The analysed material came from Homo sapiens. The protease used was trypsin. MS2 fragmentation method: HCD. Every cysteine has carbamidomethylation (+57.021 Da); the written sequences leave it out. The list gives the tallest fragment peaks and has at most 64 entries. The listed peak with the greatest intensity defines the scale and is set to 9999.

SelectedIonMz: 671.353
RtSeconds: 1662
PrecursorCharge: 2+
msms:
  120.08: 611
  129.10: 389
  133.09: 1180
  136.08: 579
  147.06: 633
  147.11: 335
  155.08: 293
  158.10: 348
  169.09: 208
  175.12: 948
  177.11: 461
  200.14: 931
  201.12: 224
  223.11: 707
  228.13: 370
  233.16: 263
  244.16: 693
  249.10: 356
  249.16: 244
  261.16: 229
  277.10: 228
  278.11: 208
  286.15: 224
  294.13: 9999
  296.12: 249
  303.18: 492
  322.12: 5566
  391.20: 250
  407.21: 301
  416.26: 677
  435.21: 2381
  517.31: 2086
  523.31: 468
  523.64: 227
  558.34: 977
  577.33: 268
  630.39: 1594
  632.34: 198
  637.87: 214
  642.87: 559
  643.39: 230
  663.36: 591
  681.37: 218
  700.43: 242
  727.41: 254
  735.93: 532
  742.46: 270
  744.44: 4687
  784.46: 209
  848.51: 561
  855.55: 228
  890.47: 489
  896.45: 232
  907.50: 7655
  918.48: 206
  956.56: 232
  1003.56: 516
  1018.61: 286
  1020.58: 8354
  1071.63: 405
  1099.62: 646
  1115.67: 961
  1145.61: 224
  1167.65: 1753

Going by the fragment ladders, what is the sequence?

The precursor ion (m/z 671.353, charge 2+) has a neutral mass of 1340.691 Da.

y series, read from the C-terminus, beginning at water plus a proton (19.018):
y1 175.12: +156.10 = R
y2 303.18: +128.06 = Q
y3 416.26: +113.08 = L/I
y4 517.31: +101.05 = T
y5 630.39: +113.08 = L/I
y6 744.44: +114.05 = N
y7 907.50: +163.06 = Y
y8 1020.58: +113.08 = L/I
y9 1167.65: +147.07 = F
Last y ion to MH+: 174.05 = perhaps S + S

b ladder as read from the N-terminus, with a proton (1.007) as the base:
b? 322.12: +321.11 = a gap of unknown composition
b? 435.21: +113.09 = L/I

Result: [174.05]FLYNLTLQR, incomplete where a mass is shown. L = Leu or Ile.

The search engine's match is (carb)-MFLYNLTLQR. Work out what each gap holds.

(carb)-M accounts for the 174.05 gap (calc. 174.046).
Peptide mass: 1340.691 Da (calculated).

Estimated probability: 0.99
Assignments:
175.12,y1
303.18,y2
416.26,y3
517.31,y4
630.39,y5
744.44,y6
907.50,y7
1020.58,y8
1167.65,y9
322.12,b2
435.21,b3
286.15,y2-NH3
727.41,y6-NH3
890.47,y7-NH3
1003.56,y8-NH3
147.06,a1
294.13,a2
407.21,a3
200.14,int(NL-CO)
228.13,int(NL)
233.16,int(FL-CO)
261.16,int(FL)
278.11,int(YN)
391.20,int(LYN)
120.08,imm. F
136.08,imm. Y